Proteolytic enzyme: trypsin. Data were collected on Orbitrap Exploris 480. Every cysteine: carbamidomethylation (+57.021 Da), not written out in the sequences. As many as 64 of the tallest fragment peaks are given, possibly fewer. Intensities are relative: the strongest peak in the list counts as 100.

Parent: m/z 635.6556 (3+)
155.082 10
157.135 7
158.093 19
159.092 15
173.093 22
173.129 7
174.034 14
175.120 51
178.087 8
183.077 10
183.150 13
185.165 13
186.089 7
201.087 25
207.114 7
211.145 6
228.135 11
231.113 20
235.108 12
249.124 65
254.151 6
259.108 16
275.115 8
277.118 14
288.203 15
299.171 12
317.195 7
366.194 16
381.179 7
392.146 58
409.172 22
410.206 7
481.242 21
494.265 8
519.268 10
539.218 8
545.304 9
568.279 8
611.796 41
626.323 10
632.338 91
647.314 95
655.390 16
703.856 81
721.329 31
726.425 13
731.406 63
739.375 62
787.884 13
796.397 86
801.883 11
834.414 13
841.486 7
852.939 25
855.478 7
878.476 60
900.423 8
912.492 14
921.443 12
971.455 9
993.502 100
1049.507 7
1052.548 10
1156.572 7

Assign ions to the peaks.
y1-NH3 158.09; a2 173.09; y1 175.12; b2-H2O 183.08; internal NA 186.09; b2 201.09; internal SF-CO 207.11; internal LN 228.14; internal SF 235.11; internal ALN 299.17; y3 317.20; y6 2+ 366.19; b4-H2O 410.21; b5-H2O 481.24; y10 2+ 568.28; y11 2+ 611.80; y12 2+ 647.31; y13 2+ 703.86; y14 2+ 739.38; y15-NH3 2+ 787.88; y15 2+ 796.40; y16 2+ 852.94; y8-NH3 900.42; y9-NH3 971.46; b12-H2O 1156.57

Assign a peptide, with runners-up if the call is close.
EALNALASFAADREEAAR, confident, 99%

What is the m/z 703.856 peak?
The signal at m/z 703.856 is annotated y13 2+: the last 13 residues (LASFAADREEAAR), charge 2+.

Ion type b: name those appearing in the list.
b2.